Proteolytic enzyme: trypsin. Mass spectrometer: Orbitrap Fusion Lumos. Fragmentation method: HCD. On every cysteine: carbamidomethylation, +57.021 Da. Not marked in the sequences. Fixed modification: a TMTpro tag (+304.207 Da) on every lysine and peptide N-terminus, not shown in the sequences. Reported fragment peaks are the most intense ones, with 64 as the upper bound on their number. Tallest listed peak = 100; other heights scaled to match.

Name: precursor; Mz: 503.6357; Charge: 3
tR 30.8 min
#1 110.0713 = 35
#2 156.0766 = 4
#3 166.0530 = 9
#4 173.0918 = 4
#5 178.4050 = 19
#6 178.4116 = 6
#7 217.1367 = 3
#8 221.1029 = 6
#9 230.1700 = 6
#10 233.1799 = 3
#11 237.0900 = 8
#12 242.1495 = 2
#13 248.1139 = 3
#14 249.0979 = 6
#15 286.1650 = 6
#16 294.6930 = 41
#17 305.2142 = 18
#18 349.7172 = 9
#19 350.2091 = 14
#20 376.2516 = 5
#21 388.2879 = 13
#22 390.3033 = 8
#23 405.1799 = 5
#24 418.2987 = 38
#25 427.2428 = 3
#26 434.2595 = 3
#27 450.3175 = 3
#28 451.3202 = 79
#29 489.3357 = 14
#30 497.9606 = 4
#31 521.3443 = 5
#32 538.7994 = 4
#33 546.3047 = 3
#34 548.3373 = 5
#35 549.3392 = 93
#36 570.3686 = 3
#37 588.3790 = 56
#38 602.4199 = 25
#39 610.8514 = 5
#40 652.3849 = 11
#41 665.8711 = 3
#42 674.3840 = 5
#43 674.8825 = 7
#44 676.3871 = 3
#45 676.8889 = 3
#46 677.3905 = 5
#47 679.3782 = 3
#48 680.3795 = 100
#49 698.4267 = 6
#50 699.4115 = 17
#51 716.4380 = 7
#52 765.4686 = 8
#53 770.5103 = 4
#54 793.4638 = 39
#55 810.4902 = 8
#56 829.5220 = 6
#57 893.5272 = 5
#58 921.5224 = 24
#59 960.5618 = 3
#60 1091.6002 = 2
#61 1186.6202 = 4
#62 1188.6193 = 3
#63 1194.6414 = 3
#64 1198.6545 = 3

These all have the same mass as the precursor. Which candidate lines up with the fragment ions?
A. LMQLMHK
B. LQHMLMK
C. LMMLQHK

Select C (LMMLQHK). Matches among the b and y ions: 10 for A, 4 for B and 13 for C.

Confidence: confident
Peak identities: [(110.07, "immonium H"), (242.15, "internal-LQ"), (294.69, "y2^2"), (305.21, "cleaved tag"), (350.21, "y3-17^2"), (390.30, "a1"), (418.30, "b1"), (451.32, "y1"), (497.96, "precursor-17^3"), (521.34, "a2"), (546.30, "y6^2"), (549.34, "b2"), (570.37, "y2-18"), (588.38, "y2"), (652.38, "a3"), (680.38, "b3"), (698.43, "y3-18"), (699.41, "y3-17"), (716.44, "y3"), (765.47, "a4"), (793.46, "b4"), (829.52, "y4"), (893.53, "a5"), (921.52, "b5"), (960.56, "y5"), (1091.60, "y6")]